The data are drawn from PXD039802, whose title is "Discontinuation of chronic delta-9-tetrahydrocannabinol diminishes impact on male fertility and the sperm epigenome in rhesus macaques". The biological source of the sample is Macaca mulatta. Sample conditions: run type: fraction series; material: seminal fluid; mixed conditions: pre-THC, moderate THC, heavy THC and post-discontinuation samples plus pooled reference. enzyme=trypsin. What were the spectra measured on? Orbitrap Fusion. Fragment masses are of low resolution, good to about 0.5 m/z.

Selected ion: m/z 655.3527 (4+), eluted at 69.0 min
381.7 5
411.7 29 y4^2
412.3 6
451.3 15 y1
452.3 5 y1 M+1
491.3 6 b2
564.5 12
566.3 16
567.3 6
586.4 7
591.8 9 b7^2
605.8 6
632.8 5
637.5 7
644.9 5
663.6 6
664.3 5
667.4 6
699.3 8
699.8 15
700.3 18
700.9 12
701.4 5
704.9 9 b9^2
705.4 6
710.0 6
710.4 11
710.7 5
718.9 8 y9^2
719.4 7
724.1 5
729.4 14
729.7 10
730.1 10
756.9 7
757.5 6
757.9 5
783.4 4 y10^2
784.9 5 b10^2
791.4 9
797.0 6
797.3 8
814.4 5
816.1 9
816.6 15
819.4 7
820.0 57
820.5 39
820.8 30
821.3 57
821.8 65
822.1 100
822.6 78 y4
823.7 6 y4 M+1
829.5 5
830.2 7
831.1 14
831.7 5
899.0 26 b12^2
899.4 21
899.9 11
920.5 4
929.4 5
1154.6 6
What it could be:
  [+304.2071]-ADRDQYELLC[+57.0215]LDNTRK[+304.2071] (confidence 99%)
Modified residues: a TMTpro tag on the N-terminus, carbamidomethylation on C10 and a TMTpro tag on K16
Elemental formula: C99[13C]14H186N28[15N]4O36S
Theoretical neutral mass: 2617.3779 Da
Precursor error: +1.4 ppm
Share of listed intensity explained: 22%
Cleavages seen: 7 of 15
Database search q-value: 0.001
Precursor neutral mass: 2617.382 Da
Residues whose order the peaks leave open: A1-D2, R3-Y6, L11-D12, N13-R15